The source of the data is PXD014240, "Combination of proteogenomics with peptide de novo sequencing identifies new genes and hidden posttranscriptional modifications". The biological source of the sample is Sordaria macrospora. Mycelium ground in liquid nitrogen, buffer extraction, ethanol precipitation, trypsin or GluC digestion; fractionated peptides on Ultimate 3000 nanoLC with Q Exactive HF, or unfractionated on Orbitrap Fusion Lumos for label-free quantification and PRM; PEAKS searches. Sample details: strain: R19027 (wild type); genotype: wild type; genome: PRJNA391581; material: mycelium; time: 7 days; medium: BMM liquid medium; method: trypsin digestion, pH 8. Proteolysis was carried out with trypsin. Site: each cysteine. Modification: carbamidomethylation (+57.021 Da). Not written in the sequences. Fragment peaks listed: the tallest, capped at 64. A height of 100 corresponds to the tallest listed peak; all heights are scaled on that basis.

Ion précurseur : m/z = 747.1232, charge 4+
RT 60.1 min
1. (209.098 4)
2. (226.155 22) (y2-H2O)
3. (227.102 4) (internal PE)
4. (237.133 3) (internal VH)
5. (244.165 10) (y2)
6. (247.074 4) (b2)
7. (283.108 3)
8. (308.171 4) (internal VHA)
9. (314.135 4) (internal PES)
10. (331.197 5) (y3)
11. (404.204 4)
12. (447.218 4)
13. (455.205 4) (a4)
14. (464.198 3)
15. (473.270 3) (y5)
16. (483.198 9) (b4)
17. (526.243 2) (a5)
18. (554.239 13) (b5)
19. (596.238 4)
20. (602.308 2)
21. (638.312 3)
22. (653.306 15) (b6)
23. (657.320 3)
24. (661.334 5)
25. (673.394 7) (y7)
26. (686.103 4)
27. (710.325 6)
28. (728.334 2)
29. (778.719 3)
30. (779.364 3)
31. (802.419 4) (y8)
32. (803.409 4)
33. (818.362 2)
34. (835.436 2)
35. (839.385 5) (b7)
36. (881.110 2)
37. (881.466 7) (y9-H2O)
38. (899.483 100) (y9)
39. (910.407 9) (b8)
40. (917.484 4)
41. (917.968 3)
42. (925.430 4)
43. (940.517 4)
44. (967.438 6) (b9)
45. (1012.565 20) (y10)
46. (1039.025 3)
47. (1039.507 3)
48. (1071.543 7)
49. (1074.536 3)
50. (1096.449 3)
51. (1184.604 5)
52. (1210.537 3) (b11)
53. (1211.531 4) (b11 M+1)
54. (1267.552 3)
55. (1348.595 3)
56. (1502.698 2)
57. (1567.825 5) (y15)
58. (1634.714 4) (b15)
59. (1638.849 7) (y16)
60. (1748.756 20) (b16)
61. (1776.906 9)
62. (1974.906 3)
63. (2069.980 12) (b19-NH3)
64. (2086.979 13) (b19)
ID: MDVHAVWAGWGHASENPKLPESLAASPK
Estimated probability: 0.99
PTMs: none; Explained intensity: 73%; Bonds covered: 19 of 27; Protein: Biotin carboxylase (SMACR_09567, A0A8S8ZG96)